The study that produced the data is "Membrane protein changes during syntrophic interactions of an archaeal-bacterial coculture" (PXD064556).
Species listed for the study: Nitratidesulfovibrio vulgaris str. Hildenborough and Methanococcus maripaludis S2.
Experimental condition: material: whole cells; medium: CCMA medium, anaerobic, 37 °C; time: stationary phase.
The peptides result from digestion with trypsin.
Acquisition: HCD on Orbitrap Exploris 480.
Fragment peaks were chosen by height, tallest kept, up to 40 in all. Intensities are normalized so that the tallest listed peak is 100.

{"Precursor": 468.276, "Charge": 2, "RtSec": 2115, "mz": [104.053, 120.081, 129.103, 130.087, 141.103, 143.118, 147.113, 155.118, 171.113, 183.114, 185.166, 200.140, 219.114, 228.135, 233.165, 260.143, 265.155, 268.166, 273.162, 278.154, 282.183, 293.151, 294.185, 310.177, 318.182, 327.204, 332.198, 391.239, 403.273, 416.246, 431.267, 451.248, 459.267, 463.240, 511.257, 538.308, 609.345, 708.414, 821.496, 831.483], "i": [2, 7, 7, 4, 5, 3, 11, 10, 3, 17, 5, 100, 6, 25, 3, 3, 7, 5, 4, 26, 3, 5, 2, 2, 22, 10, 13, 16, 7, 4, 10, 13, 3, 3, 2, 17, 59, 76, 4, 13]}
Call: NLVAFIMK
Confidence in the match: 0.99
Calculated mass: 934.5310 Da | Matched intensity: 80% | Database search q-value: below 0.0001 | Stretches of unproven order: none
What each peak is:
104.053,immonium M
120.081,immonium F
129.103,y(1)-H2O
130.087,y(1)-NH3
143.118,int(VA-CO)
147.113,y(1)
171.113,int(VA)
200.140,a(2)
219.114,int(AF)
228.135,b(2)
260.143,y(2)-H2O
278.154,y(2)
310.177,b(3)-NH3
318.182,int(VAF)
327.204,b(3)
332.198,int(AFI)
391.239,y(3)
431.267,int(LVAF)
459.267,precursor-H2O 2+
463.240,int(AFIM)
538.308,y(4)
609.345,y(5)
708.414,y(6)
821.496,y(7)